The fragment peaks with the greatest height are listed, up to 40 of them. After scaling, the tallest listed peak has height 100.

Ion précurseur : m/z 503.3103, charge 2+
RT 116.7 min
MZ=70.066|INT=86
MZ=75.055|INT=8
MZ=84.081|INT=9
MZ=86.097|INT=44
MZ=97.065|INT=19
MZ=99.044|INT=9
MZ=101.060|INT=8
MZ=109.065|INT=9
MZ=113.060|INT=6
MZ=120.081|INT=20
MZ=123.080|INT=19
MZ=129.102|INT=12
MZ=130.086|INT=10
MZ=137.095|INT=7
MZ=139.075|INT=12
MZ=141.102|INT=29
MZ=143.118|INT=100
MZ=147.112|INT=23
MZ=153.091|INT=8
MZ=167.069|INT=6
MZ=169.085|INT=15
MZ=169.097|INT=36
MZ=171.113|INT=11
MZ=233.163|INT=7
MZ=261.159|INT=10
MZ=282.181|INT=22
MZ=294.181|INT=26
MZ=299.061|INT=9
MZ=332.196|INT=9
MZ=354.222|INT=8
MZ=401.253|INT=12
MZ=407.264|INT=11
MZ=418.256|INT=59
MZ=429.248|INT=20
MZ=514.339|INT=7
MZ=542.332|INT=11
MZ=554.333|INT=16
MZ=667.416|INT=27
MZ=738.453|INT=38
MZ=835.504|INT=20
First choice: GIPALFIFK
Assignment confidence: low
Not ruled out: GIPALFLFK, low
Fragment annotation, assuming the first: 70.07 imm. P, 84.08 imm. K-NH3, 86.10 imm. L/I, 120.08 imm. F, 129.10 y1-H2O, 130.09 y1-NH3, 141.10 int. PA-CO, 143.12 a2, 147.11 y1, 169.10 int. PA, 171.11 b2, 233.16 int. LF-CO, 261.16 int. LF, 282.18 int. IPA, 294.18 y2, 332.20 int. ALF, 407.26 y3, 418.26 y7++, 429.25 int. PALF, 542.33 int. PALFI, 554.33 y4, 667.42 y5, 738.45 y6, 835.50 y7

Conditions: The enzyme used for digestion was trypsin. The instrument in this experiment was Q Exactive; ions were fragmented by HCD.